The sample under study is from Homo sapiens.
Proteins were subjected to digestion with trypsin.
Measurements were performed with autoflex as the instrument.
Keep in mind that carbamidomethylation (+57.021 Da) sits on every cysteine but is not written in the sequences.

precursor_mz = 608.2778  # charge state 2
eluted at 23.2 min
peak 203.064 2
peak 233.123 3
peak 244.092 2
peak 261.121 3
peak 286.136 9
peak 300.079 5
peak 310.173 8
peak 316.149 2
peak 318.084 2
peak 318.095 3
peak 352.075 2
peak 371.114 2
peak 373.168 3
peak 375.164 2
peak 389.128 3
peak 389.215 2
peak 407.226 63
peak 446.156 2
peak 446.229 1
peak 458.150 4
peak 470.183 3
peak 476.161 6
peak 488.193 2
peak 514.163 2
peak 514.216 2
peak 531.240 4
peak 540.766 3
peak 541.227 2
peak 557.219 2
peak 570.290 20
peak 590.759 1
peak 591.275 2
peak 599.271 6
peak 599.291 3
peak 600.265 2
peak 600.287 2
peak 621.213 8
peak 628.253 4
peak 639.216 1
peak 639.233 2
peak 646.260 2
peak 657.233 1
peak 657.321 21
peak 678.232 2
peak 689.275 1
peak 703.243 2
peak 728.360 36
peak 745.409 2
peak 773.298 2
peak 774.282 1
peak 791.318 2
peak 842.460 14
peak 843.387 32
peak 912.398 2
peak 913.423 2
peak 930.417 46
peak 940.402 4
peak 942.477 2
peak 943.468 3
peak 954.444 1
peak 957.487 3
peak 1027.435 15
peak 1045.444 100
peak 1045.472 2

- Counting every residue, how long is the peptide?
  11 residues in total.

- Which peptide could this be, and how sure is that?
  GIDSDASYPYK
Confidence: confident, 99%

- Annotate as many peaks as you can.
  203.064 int(DS) | 261.121 int(YP) | 286.136 b3 | 310.173 y2 | 316.149 int(IDS) | 373.168 b4 | 389.128 int(DSDA) | 389.215 y3-18 | 407.226 y3 | 470.183 b5-18 | 488.193 b5 | 514.216 y9-18^2+ | 541.227 b6-18 | 570.290 y4 | 599.271 parent-18^2+ | 628.253 b7-18 | 646.260 b7 | 657.321 y5 | 728.360 y6 | 791.318 b8-18 | 843.387 y7 | 912.398 y8-18 | 930.417 y8 | 1027.435 y9-18 | 1045.444 y9

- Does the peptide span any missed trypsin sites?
  Zero missed sites.

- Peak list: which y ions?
  y2, y3, y4, y5, y6, y7, y8 and y9.